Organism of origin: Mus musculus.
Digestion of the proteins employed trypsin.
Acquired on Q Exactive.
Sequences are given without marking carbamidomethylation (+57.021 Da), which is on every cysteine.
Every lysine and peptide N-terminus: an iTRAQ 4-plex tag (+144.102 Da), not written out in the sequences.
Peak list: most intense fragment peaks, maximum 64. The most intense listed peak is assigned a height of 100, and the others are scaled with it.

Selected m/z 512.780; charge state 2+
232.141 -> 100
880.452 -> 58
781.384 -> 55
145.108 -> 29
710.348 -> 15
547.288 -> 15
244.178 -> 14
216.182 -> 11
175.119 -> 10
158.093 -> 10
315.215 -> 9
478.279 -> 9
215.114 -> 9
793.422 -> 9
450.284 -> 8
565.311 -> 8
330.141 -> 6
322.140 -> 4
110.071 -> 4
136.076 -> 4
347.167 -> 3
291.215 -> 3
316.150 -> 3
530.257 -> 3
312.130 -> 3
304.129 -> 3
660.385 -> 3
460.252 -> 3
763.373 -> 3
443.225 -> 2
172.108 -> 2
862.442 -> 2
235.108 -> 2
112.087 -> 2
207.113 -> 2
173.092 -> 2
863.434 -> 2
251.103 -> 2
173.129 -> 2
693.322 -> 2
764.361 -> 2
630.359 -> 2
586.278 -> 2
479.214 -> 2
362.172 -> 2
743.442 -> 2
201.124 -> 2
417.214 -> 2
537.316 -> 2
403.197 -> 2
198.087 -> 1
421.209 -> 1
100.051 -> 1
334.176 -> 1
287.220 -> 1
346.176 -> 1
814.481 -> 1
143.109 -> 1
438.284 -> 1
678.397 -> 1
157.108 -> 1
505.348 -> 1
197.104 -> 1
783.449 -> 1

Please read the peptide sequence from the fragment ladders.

Taking the precursor at m/z 512.780 with its charge of 2+, we get a neutral mass of 1023.545 Da.

Starting from water plus a proton (19.018), the y series reads from the C-terminus:
y1 175.119: +156.101 = R
y2 232.141: +57.022 = G
y3 347.167: +115.026 = D
y4 460.252: +113.085 = L/I
y5 547.288: +87.036 = S
y6 710.348: +163.060 = Y
y7 781.384: +71.036 = A
Gap between the last y ion and the whole peptide (MH+): 243.17 = V with the terminal +144.10

b ladder (N-terminus first), start = proton (1.007):
b1 244.178: +243.171 = V with the terminal +144.10
b2 315.215: +71.037 = A
b3 478.279: +163.064 = Y
b4 565.311: +87.032 = S
b5 678.397: +113.086 = L/I
b6 793.422: +115.025 = D
Difference between MH+ less water and the last b ion: 213.12 = perhaps G + R, or N + V (order unknown)

So the match is VAYSLDGR, and its mass works out to 1023.547 Da. The masses do not tell L from I, so that choice is not read from the ladders.

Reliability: 99%
What each peak is:
* 112.09 = immonium R-NH3
* 136.08 = immonium Y
* 145.11 = cleaved tag
* 157.11 = y1-H2O
* 158.09 = y1-NH3
* 173.13 = int(SL-CO)
* 175.12 = y1
* 201.12 = int(SL)
* 207.11 = int(AY-CO)
* 215.11 = y2-NH3
* 216.18 = a1
* 232.14 = y2
* 235.11 = int(AY)
* 244.18 = b1
* 251.10 = int(YS)
* 287.22 = a2
* 304.13 = int(AYS-H2O)
* 315.22 = b2
* 316.15 = int(SLD)
* 322.14 = int(AYS)
* 330.14 = y3-NH3
* 347.17 = y3
* 443.23 = y4-NH3
* 450.28 = a3
* 460.25 = y4
* 478.28 = b3
* 479.21 = int(YSLD)
* 530.26 = y5-NH3
* 537.32 = a4
* 547.29 = y5
* 565.31 = b4
* 660.39 = b5-H2O
* 678.40 = b5
* 693.32 = y6-NH3
* 710.35 = y6
* 763.37 = y7-H2O
* 764.36 = y7-NH3
* 781.38 = y7
* 793.42 = b6